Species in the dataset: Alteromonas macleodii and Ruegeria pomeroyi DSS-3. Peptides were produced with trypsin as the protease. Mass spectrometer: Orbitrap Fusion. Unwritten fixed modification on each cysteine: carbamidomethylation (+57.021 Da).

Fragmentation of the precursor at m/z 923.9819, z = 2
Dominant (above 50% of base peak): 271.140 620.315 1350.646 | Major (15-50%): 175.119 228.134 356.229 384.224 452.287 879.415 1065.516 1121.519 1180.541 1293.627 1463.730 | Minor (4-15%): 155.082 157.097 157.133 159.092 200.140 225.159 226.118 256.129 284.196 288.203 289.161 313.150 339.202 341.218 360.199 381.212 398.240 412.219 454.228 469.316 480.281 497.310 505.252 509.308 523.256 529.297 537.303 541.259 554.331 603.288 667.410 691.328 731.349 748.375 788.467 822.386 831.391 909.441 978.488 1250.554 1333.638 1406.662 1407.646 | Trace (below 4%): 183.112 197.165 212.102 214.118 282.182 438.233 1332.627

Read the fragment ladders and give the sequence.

The precursor has m/z 923.9819 and charge 2+, which gives a neutral mass of 1845.949 Da.

Reading the y ions from the C-terminus, with water plus a proton (19.018) as the start:
y1 175.119: +156.101 = R
y2 289.161: +114.042 = N
y3 360.199: +71.038 = A
y5 620.315: +260.116 = a gap that may be L/I + M(+15.99), or P + Y (this step gives no order)
y6 748.375: +128.060 = Q
y7 879.415: +131.040 = M
y8 978.488: +99.073 = V
y9 1065.516: +87.028 = S
y10 1180.541: +115.025 = D
y11 1293.627: +113.086 = L/I
y12 1350.646: +57.019 = G
y13 1463.730: +113.084 = L/I
Subtracting the last y ion from MH+: 383.23 = a gap that this step does not resolve

b ladder as read from the N-terminus, with a proton (1.007) as the base:
b(n) 157.097: +156.090 = a gap that may be R, or G + V (this step gives no order)
b(n) 271.140: +114.043 = N
b(n) 384.224: +113.084 = L/I
b(n) 497.310: +113.086 = L/I
b(n) 554.331: +57.021 = G
b(n) 667.410: +113.079 = L/I

Combined: [156.090]NLLGLDSVMQ[260.116]ANR. These steps give only the mass of each gap. L is written for L/I.

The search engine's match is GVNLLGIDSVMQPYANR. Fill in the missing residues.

Gap 156.090 -> GV (156.090)
Gap 260.116 -> PY (260.116)
Calculated mass 1845.941 Da; observed 1845.949 Da.

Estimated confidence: good
Ions assigned: 1350.65 [y12]; 271.14 [b3]; 620.32 [y5]; 1180.54 [y10]; 1065.52 [y9]; 384.22 [b4]; 879.42 [y7]; 1463.73 [y13]; 356.23 [a4]; 1293.63 [y11]; 175.12 [y1]; 228.13 [int(NL)]; 157.10 [b2]; 748.38 [y6]; 200.14 [int(NL-CO)]; 603.29 [y5-NH3]; 398.24 [int(NLLG)]; 497.31 [b5]; 978.49 [y8]; 341.22 [int(NLL)]; 554.33 [b6]; 469.32 [a5]; 226.12 [int(QP)]; 284.20 [int(LLG)]; 360.20 [y3]; 537.30 [b6-NH3]; 731.35 [y6-NH3]; 480.28 [b5-NH3]; 289.16 [y2]; 667.41 [b7]; 214.12 [int(VN)]; 1332.63 [y12-H2O]
Probably mixed in: ALPGTGVEPDAFWAGMAR, 2+, precursor 923.45. Ions: 282.18 [b3]; 339.20 [b4]; 505.25 [y5]; 909.44 [y8]; 1121.52 [y10]